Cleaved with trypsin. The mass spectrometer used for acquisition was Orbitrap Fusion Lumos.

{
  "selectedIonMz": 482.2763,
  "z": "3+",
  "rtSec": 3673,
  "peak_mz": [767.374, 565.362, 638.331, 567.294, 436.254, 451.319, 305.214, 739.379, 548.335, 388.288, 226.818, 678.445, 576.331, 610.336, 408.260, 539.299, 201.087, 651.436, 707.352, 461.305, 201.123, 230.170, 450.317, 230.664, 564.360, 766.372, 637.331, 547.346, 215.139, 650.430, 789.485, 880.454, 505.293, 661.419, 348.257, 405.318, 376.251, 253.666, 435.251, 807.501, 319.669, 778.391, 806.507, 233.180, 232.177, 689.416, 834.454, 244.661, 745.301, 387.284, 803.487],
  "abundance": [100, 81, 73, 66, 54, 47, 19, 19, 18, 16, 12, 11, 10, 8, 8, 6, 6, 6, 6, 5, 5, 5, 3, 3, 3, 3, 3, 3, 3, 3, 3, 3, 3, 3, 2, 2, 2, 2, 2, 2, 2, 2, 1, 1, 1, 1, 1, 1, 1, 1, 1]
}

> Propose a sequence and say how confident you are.
[TMTpro]-MMAEINK[TMTpro] (prob. 99%)

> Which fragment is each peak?
767.374 (b4); 565.362 (y2); 638.331 (b3); 567.294 (b2); 436.254 (b1); 451.319 (y1); 305.214 (intact tag); 739.379 (a4); 548.335 (y2-NH3); 678.445 (y3); 610.336 (a3); 408.260 (a1); 539.299 (a2); 201.087 (internal-AE); 789.485 (y4-H2O); 880.454 (b5); 661.419 (y3-NH3)

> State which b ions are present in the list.
b1, b2, b3, b4 and b5.

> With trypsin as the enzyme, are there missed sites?
None.

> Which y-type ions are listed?
y1, y2 and y3.